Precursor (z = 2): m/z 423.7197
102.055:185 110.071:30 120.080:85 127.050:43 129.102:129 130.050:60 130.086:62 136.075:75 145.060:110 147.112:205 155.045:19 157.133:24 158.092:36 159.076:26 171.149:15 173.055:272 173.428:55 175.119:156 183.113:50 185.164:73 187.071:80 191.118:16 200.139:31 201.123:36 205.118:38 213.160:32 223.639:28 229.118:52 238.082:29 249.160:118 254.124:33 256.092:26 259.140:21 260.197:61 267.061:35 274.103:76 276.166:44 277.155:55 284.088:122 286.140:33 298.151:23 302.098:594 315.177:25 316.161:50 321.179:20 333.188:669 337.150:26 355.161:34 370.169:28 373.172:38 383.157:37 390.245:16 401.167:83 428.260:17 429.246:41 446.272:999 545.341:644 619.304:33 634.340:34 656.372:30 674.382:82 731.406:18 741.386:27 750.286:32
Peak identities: y1 (175.119) | y2 (276.166) | y3 (333.188) | y4 (446.272) | y4(2+) (223.639) | y5 (545.341) | y6 (674.382) | y7 (731.406) | b2 (173.055) | b3 (302.098) | b4 (401.167) | y1-NH3 (158.092) | y2-NH3 (259.140) | y3-H2O (315.177) | y3-NH3 (316.161) | y4-H2O (428.260) | y4-NH3 (429.246) | y6-H2O (656.372) | b2-H2O (155.045) | b3-H2O (284.088) | b4-H2O (383.157) | a2 (145.060) | a3 (274.103) | a4 (373.172) | int(GT) (159.076) | int(VL-CO) (185.164) | int(GE) (187.071) | int(EV-CO) (201.123) | int(VL) (213.160) | int(EV) (229.118) | int(GEV) (286.140) | imm E (102.055)
Rank 1: DGEVLGTR
Confidence in the match: high, 99%
Molecular formula: C34H59N11O14 | Intensity explained: 75% | Backbone bonds with an ion: 7 of 7 | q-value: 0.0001 | Observed mass: 845.425 Da | Order not shown by the fragments: none

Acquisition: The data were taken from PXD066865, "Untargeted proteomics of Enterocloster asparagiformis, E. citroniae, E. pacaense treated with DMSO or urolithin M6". The sample: material: cell lysate; treatment: vehicle (DMSO); time: 4 h. The digesting enzyme was trypsin. For these measurements the instrument was Orbitrap Fusion.